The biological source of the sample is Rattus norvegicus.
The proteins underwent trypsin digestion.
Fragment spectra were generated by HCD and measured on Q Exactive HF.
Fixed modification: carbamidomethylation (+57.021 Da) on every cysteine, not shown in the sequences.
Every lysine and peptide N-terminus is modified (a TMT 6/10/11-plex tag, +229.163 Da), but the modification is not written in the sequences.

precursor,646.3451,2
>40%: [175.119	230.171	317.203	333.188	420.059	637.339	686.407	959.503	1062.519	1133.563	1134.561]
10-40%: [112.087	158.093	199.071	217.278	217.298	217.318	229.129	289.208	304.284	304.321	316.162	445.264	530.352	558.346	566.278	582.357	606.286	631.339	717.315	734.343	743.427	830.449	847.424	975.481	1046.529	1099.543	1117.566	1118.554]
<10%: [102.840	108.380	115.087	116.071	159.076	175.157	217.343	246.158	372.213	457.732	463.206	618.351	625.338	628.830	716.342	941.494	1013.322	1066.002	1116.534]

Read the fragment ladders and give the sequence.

A neutral mass of 1290.676 Da follows from the precursor at m/z 646.3451 with charge 2+.

y series from the C-terminal end, starting value H2O + H+ (19.018):
y1 175.119: +156.101 = R
y2 246.158: +71.039 = A
y3 333.188: +87.030 = S
y(n) 606.286: +273.098 = a gap, perhaps C(+57.02) + L/I, or S + W
y(n) 734.343: +128.057 = Q
y(n) 847.424: +113.081 = L/I
y(n) 975.481: +128.057 = Q
From the final y ion to the full peptide (MH+): 316.20 = S with the terminal +229.16

b series, reading in from the N-terminus, initial value a proton (1.007):
b1 317.203: +316.196 = S with the terminal +229.16
b2 445.264: +128.061 = Q
b3 558.346: +113.082 = L/I
b4 686.407: +128.061 = Q
b5 743.427: +57.020 = G
b6 830.449: +87.022 = S
b7 959.503: +129.054 = E
b8 1046.529: +87.026 = S
b9 1117.566: +71.037 = A
From the end of the b ladder to the whole peptide (MH+, less water): 156.11 = R

The match is SQLQGSESAR (calculated mass 1290.673 Da). Caveat: nothing in these steps tells L from I.

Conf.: secure
Fragment assignments:
ion	m/z
immonium R-NH3	112.09
y_1-NH3	158.09
int(SA)	159.08
y_1	175.12
y_2-NH3	229.13
intact tag	230.17
y_2	246.16
a_1	289.21
y_3-NH3	316.16
b_1	317.20
y_3	333.19
b_2	445.26
a_3	530.35
b_3	558.35
y_6	606.29
parent-H2O++	637.34
b_4	686.41
y_7-H2O	716.34
y_7-NH3	717.32
y_7	734.34
b_5	743.43
b_6	830.45
y_8	847.42
b_7-H2O	941.49
b_7	959.50
y_9	975.48
b_8	1046.53
b_9-H2O	1099.54
b_9	1117.57